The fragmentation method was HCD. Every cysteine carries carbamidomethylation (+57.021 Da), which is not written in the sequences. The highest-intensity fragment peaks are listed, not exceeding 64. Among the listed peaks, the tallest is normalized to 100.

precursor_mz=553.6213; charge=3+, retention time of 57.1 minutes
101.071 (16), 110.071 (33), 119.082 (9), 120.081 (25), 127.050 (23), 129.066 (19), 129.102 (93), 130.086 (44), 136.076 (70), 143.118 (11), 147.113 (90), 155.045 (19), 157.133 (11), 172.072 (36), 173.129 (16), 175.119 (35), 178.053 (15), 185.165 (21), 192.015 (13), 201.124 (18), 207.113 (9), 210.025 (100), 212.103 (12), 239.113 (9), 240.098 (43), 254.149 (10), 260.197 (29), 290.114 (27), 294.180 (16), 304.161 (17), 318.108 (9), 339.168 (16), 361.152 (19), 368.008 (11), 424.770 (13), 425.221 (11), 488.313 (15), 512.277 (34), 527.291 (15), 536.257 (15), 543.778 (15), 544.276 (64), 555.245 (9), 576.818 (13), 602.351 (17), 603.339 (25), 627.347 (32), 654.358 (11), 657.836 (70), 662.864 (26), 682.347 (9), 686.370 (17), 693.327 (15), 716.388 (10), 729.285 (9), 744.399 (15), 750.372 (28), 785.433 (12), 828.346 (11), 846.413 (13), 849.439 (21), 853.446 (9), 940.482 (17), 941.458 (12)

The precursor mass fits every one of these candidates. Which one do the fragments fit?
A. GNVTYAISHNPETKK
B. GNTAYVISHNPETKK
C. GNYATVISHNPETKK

Select C (GNYATVISHNPETKK).

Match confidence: 99%
Fragment matches: 129.102 is y1-H2O, 147.113 is y1, 136.076 is imm Y, 130.086 is y1-NH3, 172.072 is b2, 110.071 is imm H, 627.347 is y11²⁺, 662.864 is y12²⁺, 155.045 is b2-NH3, 602.351 is y5, 940.482 is y8, 527.291 is y9²⁺, 744.399 is y13²⁺, 576.818 is y10²⁺, 654.358 is y12-NH3²⁺, 716.388 is y6, 318.108 is b3-NH3, 853.446 is y7